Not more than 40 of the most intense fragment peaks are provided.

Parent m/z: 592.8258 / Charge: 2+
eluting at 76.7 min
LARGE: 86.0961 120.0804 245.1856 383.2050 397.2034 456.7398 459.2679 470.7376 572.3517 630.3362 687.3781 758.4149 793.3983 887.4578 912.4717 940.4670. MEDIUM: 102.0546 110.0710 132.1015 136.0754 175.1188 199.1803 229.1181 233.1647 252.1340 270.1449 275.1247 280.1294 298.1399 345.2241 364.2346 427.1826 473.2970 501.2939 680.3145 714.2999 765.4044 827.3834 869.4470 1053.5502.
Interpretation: ILHHEYFLL
Posterior probability: 99%
Precursor error: -1.6 ppm; Backbone bonds with an ion: 6 of 8; Cleavage: one end was not made by the enzyme; Residues the ladder does not order: I1-H3
Ions assigned: 86.10 -> L/I immonium, 102.05 -> E immonium, 110.07 -> H immonium, 120.08 -> F immonium, 132.10 -> y1, 136.08 -> Y immonium, 199.18 -> a2, 245.19 -> y2, 275.12 -> HH internal, 364.23 -> b3, 397.20 -> b6²⁺, 470.74 -> b7²⁺, 473.30 -> a4, 501.29 -> b4, 630.34 -> b5, 765.40 -> a6, 793.40 -> b6, 912.47 -> a7, 940.47 -> b7, 1053.55 -> b8

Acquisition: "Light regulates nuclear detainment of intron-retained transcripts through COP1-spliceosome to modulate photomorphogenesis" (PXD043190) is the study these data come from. Organism: Arabidopsis thaliana. Recorded for this sample: genotype: DCS3 overexpression (HA tag); treatment: immunoprecipitation bait DCS3 (HA tag). Digested with trypsin. Setup: Orbitrap Fusion, HCD.